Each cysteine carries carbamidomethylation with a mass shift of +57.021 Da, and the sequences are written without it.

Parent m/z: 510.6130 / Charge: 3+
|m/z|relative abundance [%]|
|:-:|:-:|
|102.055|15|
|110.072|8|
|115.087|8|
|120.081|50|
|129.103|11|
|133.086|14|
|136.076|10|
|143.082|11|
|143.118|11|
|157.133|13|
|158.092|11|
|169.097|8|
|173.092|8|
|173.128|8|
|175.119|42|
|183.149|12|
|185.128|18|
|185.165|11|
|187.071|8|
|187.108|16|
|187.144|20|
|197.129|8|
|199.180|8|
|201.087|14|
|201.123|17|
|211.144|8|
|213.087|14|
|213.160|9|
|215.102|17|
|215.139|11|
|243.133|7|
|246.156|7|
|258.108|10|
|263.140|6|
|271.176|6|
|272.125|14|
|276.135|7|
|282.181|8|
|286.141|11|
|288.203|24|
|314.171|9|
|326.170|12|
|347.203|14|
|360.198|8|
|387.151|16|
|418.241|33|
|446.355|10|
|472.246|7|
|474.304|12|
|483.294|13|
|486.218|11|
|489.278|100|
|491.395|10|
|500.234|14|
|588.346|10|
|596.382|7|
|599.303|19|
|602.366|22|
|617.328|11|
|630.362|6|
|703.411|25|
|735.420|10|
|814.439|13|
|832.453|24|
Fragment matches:
175.12 y1 +R
246.16 y2 +A
347.20 y3 +T
418.24 y4 +A
489.28 y5 +A
602.37 y6 +I
703.41 y7 +T
832.45 y8 +E
215.10 b2 +VD
286.14 b3 +A
486.22 b5 +AE
599.30 b6 +L
158.09 y1-NH3
472.25 y5-NH3
814.44 y8-H2O
187.11 a2
258.11 internal-DAA
272.13 internal-AAE
314.17 internal-AEL
387.15 internal-DAAE
102.06 imm E
Candidates:
1. VDAAELVETIAATAR [very strong]
Formula: C65H112N18O24
Theoretical neutral mass: 1528.8097 Da
Matched intensity: 47%
Order not fixed by the main ion series: V1-D2, A4-E5

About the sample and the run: The sample material stems from Homo sapiens. Experimental condition: material: breast tumour tissue (FFPE) spiked with super-SILAC mix. MS2 fragmentation method: HCD.